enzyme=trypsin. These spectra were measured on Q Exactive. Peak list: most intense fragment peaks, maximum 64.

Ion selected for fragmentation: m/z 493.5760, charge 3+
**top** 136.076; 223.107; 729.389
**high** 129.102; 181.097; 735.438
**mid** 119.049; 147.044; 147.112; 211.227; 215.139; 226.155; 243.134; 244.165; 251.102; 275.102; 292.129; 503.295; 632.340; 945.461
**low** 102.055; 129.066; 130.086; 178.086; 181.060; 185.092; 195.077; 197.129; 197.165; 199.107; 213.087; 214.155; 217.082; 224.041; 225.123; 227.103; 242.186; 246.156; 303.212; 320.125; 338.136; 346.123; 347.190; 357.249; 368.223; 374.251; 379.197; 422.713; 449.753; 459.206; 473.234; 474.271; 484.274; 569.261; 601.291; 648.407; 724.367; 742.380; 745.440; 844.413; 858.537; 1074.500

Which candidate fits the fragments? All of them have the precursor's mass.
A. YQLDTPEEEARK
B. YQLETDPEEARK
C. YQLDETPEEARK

The peptide is YQLETDPEEARK (B).

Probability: 99%
Identified fragments: Imm-E (102.055); y1-H2O (129.102); y1-NH3 (130.086); Imm-Y (136.076); y1 (147.112); b2-NH3 (275.102); b2 (292.129); y2 (303.212); int. ETD (346.123); y3 (374.251); y7(2+) (422.713); int. LETD (459.206); y8(2+) (473.234); y4 (503.295); y5 (632.340); y6 (729.389); y7 (844.413); y8 (945.461); y9 (1074.500)